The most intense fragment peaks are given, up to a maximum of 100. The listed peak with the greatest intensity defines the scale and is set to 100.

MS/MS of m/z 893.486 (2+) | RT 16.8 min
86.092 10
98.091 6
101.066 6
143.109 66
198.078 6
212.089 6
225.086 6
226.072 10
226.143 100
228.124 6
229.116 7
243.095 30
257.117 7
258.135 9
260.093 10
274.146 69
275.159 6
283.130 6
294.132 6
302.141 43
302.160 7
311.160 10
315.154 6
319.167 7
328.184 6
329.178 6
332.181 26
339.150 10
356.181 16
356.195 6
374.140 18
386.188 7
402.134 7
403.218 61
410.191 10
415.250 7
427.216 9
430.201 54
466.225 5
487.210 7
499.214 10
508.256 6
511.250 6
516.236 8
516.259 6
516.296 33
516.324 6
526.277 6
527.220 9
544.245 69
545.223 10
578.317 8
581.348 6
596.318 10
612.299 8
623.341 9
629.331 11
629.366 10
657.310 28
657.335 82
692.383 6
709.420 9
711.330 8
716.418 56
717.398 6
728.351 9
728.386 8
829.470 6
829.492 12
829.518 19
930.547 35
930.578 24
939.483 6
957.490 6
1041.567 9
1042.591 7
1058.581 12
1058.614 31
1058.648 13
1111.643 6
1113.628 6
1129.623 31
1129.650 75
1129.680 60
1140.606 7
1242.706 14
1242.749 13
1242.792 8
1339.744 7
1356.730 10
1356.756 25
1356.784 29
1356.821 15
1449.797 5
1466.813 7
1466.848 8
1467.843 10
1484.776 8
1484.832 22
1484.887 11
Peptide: (+57.02)-IMQNIAQTISLIAGQK, favoured, 70%
Measured neutral mass: 1784.957 Da
Annotated peaks: int(TISL) at 415.250, b3 at 430.201, a4 at 516.259, y5 at 516.324, b4-NH3 at 527.220, b4 at 544.245, b5 at 657.335, y7 at 716.418, b6 at 728.386, y8 at 829.518, y9 at 930.547, b8-H2O at 939.483, b8 at 957.490, y10-NH3 at 1041.567, y10 at 1058.614, y11-H2O at 1111.643, y11 at 1129.650, y12 at 1242.749, y13-NH3 at 1339.744, y13 at 1356.784, y14-H2O at 1466.848, y14-NH3 at 1467.843, y14 at 1484.832

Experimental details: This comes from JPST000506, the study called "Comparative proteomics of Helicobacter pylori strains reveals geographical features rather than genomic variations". Conditions of this sample: organism: Helicobacter pylori. Proteins were digested with trypsin.